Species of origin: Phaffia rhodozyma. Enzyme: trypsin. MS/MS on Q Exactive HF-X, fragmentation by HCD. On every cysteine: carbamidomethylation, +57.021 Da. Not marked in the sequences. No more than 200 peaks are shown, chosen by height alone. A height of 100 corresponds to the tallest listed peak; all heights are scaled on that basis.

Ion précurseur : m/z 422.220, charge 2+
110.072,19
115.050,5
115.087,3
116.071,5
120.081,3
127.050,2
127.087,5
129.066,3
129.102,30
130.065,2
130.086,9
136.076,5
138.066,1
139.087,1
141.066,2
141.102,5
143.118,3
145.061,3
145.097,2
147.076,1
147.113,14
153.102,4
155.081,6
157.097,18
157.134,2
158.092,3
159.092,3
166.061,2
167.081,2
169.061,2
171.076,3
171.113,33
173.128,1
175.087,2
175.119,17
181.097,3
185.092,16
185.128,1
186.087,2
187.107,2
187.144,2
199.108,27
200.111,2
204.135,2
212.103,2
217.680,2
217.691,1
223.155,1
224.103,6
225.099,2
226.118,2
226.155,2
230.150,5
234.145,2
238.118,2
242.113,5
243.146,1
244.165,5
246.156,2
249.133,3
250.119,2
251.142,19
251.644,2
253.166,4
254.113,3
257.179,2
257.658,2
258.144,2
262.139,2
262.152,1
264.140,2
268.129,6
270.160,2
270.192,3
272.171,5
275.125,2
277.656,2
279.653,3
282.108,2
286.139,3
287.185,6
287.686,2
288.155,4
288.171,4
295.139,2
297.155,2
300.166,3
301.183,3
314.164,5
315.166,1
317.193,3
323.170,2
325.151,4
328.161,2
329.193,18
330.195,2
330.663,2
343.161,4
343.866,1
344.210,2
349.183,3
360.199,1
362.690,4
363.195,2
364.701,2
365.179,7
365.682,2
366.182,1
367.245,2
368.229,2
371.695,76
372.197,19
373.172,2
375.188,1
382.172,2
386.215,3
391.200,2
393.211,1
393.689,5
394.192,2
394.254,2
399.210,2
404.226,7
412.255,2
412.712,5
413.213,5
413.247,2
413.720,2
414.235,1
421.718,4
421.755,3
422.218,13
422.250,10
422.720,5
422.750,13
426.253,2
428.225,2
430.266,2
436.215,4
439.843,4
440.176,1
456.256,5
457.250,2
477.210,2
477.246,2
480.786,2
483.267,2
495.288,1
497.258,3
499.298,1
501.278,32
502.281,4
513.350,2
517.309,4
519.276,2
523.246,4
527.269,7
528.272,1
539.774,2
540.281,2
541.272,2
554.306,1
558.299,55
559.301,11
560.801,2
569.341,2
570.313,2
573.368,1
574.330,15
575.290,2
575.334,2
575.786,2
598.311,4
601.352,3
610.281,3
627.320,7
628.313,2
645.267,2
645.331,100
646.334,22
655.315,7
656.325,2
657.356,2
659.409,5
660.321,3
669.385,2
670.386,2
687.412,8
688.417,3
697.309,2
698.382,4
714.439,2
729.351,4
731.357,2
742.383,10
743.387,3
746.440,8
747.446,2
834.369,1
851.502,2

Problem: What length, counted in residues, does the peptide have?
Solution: A total of 9 residues.

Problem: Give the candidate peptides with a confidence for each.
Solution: TPSGPSAAR
ID confidence: 99%
Not ruled out: none close

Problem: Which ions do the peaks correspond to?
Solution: y1 (175.119), y2 (246.156), y3 (317.193), y4 (404.226), y5 (501.278), y5++ (251.142), y6 (558.299), y6++ (279.653), y7 (645.331), y7++ (323.170), y8 (742.383), y8++ (371.695), b2 (199.108), b3 (286.139), b4 (343.161), y1-NH3 (158.092), y3-NH3 (300.166), y4-H2O (386.215), y5-H2O (483.267), y6-NH3 (541.272), y7-H2O (627.320), y7-H2O++ (314.164), y8-H2O++ (362.690), b2-H2O (181.097), b3-H2O (268.129), b4-H2O (325.151), a2 (171.113), a3 (258.144), a4 (315.166), prec-H2O++ (413.213), prec++ (422.218), internal SG-H2O (127.050), internal GP-CO (127.087), internal SG (145.061), internal GP (155.081), internal PS-CO (157.097), internal PS-H2O (167.081), internal PS (185.092), internal PSG-H2O (224.103), internal PSG (242.113), b2 13C (200.111), y5++ 13C (251.644), y8-H2O++ 13C (363.195), y8++ 13C (372.197), prec++ 13C (422.720), y5 13C (502.281), y6 13C (559.301), y7 13C (646.334), y8 13C (743.387)

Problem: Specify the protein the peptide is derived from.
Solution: SUZ domain (A0A0F7SSH4), residues 66 to 74.

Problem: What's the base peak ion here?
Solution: Ion: y7. m/z: 645.331. Corresponds to the last 7 residues (SGPSAAR), charge 1+.

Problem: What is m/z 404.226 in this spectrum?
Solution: m/z 404.226 is labelled y4, which refers to the last 4 residues (SAAR), charge 1+.

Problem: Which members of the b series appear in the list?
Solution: b2, b3 and b4.